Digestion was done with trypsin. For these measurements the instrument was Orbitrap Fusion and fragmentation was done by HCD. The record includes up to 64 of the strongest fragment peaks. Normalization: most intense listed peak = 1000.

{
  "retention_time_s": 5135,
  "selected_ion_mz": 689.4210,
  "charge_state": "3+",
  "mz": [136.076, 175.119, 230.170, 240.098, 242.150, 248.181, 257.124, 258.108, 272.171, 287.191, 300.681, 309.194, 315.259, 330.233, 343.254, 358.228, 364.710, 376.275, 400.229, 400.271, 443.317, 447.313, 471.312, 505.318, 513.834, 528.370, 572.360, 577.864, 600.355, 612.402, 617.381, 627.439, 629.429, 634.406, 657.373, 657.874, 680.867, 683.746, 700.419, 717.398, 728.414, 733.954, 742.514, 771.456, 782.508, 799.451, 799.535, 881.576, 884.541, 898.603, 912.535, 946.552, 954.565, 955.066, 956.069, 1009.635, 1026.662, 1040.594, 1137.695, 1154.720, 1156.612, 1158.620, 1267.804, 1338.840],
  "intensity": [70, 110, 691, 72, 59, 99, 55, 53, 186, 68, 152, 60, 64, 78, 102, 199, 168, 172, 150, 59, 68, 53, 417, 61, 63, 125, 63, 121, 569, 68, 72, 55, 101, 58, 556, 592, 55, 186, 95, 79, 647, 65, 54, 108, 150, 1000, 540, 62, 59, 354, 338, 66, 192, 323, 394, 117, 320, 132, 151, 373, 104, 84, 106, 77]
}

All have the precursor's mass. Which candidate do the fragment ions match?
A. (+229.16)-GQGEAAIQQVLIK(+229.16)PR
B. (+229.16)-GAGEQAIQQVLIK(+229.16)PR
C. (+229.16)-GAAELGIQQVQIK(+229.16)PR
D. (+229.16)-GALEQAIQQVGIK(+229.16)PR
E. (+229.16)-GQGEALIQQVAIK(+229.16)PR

Option D. Ion types: b and y; matched: 5 for A, 6 for B, 8 for C, 23 for D and 5 for E.

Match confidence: 99%
Fragment annotation:
ion	m/z
y1	175.119
y2	272.171
y3	629.429
y4	742.514
y5	799.535
y5²⁺	400.271
y6	898.603
y7	1026.662
y7²⁺	513.834
y8	1154.720
y8²⁺	577.864
y9	1267.804
y9²⁺	634.406
y10	1338.840
y11²⁺	733.954
b1	287.191
b2	358.228
b3	471.312
b4	600.355
b5	728.414
b6	799.451
b7	912.535
b8	1040.594
y3-NH3	612.402
y5-NH3	782.508
y6-NH3	881.576
y7-NH3	1009.635
y7-NH3²⁺	505.318
y8-NH3	1137.695
a2	330.233
a3	443.317
a4	572.360
a5	700.419
a6	771.456
a7	884.541
precursor-NH3³⁺	683.746
EQ-H2O internal	240.098
IQ internal	242.150
QQ internal	257.124
EQ internal	258.108
GIK(+229.16) internal	528.370
VGIK(+229.16) internal	627.439
intact tag	230.170